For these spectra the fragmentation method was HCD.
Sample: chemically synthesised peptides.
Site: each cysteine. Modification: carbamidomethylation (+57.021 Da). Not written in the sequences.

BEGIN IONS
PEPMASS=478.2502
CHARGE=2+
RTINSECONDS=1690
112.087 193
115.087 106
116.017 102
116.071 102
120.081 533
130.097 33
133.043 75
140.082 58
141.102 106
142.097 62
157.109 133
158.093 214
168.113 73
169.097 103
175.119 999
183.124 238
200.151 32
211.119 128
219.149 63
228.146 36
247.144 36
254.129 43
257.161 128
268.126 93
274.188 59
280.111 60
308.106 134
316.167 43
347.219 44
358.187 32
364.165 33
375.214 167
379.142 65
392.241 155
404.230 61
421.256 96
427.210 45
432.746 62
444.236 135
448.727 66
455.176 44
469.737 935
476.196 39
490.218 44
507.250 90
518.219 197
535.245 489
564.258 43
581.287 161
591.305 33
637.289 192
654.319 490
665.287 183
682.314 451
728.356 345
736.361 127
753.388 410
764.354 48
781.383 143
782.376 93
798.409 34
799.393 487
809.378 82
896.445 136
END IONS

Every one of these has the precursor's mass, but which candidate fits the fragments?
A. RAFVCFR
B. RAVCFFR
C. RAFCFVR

C fits best.

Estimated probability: 99%
Annotation:
imm. R-NH3: 112.087
imm. F: 120.081
imm. C(cam): 133.043
y1-H2O+: 157.109
y1-NH3+: 158.093
y1+: 175.119
a2+: 200.151
b2-NH3+: 211.119
internal-FV-CO: 219.149
b2+: 228.146
internal-FV: 247.144
y2-NH3+: 257.161
b4++: 268.126
y2+: 274.188
internal-FC-CO: 280.111
internal-FC: 308.106
a3+: 347.219
b3-NH3+: 358.187
b3+: 375.214
internal-AFC: 379.142
y3-NH3+: 404.230
y3+: 421.256
internal-FCF: 455.176
p-NH3++: 469.737
a4+: 507.250
b4-NH3+: 518.219
b4+: 535.245
y4-NH3+: 564.258
y4+: 581.287
a5+: 654.319
b5-NH3+: 665.287
b5+: 682.314
y5+: 728.356
a6+: 753.388
b6-NH3+: 764.354
b6+: 781.383
y6+: 799.393